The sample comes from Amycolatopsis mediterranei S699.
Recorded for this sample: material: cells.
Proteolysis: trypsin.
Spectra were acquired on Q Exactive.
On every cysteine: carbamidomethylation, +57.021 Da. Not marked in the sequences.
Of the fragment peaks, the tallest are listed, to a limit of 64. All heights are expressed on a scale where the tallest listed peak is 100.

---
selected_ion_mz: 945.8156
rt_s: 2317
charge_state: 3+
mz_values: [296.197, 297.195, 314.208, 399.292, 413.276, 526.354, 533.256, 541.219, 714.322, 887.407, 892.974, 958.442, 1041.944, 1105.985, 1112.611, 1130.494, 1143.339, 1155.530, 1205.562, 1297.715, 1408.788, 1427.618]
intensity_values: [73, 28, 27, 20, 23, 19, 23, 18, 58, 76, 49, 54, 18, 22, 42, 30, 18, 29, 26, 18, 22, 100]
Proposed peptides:
1. ISLIVVKDDEPAKPAEGDAPAADADAEK: 90%
Theoretical neutral mass: 2834.4185 Da; Precursor error: +2.3 ppm; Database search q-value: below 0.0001; Protein: Polyribonucleotide nucleotidyltransferase (pnp, A0A9R0UBP2); Residues: 722-749; Species: Amycolatopsis mediterranei; Measured neutral mass: 2834.425 Da; Stretches of unproven order: I1-L3, I4-V5, D8-E10, P11-K13, P14-E16, G17-D18, P20-D23, A24-K28
Peak identities: 1427.618 = y15, 887.407 = y9, 296.197 = b3-18, 714.322 = y15^2+, 958.442 = y10, 1112.611 = b10, 1130.494 = y12, 1155.530 = y23^2+, 314.208 = b3, 533.256 = y5, 413.276 = int SLIV, 1105.985 = y22^2+, 1408.788 = b13, 526.354 = b5, 541.219 = int PAEGDA, 1041.944 = y21^2+